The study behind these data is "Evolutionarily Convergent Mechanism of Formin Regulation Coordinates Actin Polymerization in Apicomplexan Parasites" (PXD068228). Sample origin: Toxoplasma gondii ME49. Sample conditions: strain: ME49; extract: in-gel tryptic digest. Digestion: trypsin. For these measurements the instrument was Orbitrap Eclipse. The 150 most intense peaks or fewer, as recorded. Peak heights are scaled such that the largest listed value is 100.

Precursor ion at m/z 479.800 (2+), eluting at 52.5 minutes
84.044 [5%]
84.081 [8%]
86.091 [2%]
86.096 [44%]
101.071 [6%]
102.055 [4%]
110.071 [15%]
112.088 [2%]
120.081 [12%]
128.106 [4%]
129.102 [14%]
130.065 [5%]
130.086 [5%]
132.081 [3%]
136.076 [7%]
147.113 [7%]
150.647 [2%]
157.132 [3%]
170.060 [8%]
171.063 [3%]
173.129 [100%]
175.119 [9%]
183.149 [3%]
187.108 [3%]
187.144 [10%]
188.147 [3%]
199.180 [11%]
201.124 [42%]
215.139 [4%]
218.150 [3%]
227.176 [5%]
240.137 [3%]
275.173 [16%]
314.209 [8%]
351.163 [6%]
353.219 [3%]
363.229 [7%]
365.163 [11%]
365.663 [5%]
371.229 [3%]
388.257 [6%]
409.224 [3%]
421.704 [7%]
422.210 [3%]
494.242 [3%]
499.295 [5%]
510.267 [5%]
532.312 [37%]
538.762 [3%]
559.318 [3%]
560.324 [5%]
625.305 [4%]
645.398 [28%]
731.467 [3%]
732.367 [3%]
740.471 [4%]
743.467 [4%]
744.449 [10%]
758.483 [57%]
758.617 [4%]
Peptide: TVLLGSIGAK, 99%
Modified residues: none
Formula: C43H79N11O13
Monoisotopic mass: 957.5859 Da
Intensity explained: 65%
Backbone bonds with an ion: 7 of 9
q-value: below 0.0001
From protein: Transmembrane protein (TGME49_310370, S8EYI6)
Measured neutral mass: 957.585 Da
Interpreted peaks: 84.08 imm K-NH3, 86.10 imm L/I, 129.10 y1-H2O, 130.09 y1-NH3, 147.11 y1, 173.13 a2, 199.18 LL-CO internal, 201.12 b2, 218.15 y2, 227.18 LL internal, 275.17 y3, 314.21 b3, 371.23 y4-NH3, 388.26 y4, 532.31 y6, 645.40 y7, 740.47 y8-H2O, 758.48 y8